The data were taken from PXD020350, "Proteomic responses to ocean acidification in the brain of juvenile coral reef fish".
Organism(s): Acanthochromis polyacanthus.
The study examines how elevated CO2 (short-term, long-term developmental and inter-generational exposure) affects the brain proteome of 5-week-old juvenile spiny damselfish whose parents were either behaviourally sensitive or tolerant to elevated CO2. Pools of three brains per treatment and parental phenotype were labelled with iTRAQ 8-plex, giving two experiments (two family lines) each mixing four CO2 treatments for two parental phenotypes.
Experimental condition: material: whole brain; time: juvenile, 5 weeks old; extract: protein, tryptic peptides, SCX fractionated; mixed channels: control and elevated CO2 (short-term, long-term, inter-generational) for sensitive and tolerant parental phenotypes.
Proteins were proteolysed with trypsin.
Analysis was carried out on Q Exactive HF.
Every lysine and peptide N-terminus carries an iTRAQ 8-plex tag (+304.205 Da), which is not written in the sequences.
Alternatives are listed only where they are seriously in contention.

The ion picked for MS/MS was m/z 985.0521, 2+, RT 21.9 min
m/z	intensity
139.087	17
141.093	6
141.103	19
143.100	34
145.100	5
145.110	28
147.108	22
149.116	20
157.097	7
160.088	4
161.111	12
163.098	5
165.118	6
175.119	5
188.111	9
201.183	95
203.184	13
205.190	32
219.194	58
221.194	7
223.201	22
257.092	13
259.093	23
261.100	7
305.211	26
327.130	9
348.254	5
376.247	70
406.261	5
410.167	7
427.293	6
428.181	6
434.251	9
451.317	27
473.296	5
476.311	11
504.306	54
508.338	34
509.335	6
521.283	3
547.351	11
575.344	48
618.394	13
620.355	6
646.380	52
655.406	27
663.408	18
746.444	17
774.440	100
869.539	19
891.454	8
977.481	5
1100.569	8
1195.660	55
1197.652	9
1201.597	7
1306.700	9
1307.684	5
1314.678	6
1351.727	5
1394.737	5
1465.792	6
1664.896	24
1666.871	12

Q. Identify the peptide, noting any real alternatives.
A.
- AQAAQPGGDTIFGK - 99%

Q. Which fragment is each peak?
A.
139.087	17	?
141.093	6	?
141.103	19	?
143.100	34	?
145.100	5	?
145.110	28	?
147.108	22	?
149.116	20	?
157.097	7	?
160.088	4	?
161.111	12	?
163.098	5	?
165.118	6	?
175.119	5	?
188.111	9	?
201.183	95	?
203.184	13	?
205.190	32	?
219.194	58	?
221.194	7	?
223.201	22	?
257.092	13	?
259.093	23	?
261.100	7	?
305.211	26	cleaved tag
327.130	9	int. PGGD
348.254	5	a1
376.247	70	b1
406.261	5	?
410.167	7	?
427.293	6	?
428.181	6	?
434.251	9	?
451.317	27	y1
473.296	5	?
476.311	11	a2
504.306	54	b2
508.338	34	y2
509.335	6	?
521.283	3	?
547.351	11	a3
575.344	48	b3
618.394	13	?
620.355	6	?
646.380	52	b4
655.406	27	y3
663.408	18	?
746.444	17	a5
774.440	100	b5
869.539	19	y5
891.454	8	?
977.481	5	?
1100.569	8	b9
1195.660	55	y9
1197.652	9	?
1201.597	7	b10
1306.700	9	y10-NH3
1307.684	5	?
1314.678	6	?
1351.727	5	?
1394.737	5	?
1465.792	6	y12
1664.896	24	?
1666.871	12	?